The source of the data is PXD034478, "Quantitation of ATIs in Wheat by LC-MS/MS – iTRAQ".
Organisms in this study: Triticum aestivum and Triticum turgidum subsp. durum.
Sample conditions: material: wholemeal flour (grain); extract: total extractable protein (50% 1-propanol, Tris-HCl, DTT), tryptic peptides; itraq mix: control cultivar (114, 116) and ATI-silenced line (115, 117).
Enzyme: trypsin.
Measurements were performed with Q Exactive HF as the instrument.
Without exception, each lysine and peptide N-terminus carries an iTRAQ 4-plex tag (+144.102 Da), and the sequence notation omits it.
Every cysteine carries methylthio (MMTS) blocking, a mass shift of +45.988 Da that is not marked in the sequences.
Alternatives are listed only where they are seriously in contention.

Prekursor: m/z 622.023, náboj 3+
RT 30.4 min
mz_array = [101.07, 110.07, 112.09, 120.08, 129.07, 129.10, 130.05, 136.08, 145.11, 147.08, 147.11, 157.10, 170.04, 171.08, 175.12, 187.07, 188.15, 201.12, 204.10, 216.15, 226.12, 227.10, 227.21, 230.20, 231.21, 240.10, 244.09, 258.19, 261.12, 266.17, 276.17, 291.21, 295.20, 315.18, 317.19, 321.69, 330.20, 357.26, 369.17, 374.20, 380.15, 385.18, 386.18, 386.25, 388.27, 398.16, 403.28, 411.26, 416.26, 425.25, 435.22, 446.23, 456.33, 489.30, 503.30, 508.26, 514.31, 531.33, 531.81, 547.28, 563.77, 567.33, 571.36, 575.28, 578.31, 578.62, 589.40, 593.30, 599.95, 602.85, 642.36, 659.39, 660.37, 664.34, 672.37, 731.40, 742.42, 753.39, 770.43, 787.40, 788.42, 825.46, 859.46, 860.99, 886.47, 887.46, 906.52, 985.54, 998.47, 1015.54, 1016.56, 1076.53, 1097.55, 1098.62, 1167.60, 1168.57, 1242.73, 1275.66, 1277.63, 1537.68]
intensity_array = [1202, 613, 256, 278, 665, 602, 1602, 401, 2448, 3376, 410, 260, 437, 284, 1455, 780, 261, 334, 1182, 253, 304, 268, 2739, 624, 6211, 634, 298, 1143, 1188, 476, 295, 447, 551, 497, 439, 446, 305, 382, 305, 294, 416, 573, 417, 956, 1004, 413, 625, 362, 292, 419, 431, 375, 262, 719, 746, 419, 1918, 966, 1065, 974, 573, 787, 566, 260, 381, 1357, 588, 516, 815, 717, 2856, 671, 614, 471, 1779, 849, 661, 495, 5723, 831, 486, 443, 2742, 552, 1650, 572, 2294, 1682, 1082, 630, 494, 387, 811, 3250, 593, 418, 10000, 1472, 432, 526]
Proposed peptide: ATKPYGVGAALTEAAR
Confidence in the match: very high
Alternative assignments: -
PTMs: only the fixed ones
Share of listed intensity explained: 21%
Bonds covered: 12 of 15
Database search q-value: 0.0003
Neutral mass: 1863.047 Da
Stretches of unproven order: P4-Y5, E13-A15
Peaks accounted for:
- y9, 859.46
- whole tag, 145.11
- b6, 906.52
- y13, 1275.66
- y1, 175.12
- b8++, 531.81
- y5, 547.28
- y7, 731.40
- b9++, 567.33
- b7++, 503.30
- b10++, 602.85
- b11++, 659.39
- y11, 1015.54
- y6, 660.37
- b3, 589.40
- b3++, 295.20
- b2, 317.19
- b5++, 425.25
- imm. Y, 136.08
- y4, 446.23
- a1, 188.15
- imm. R-NH3, 112.09
- b1, 216.15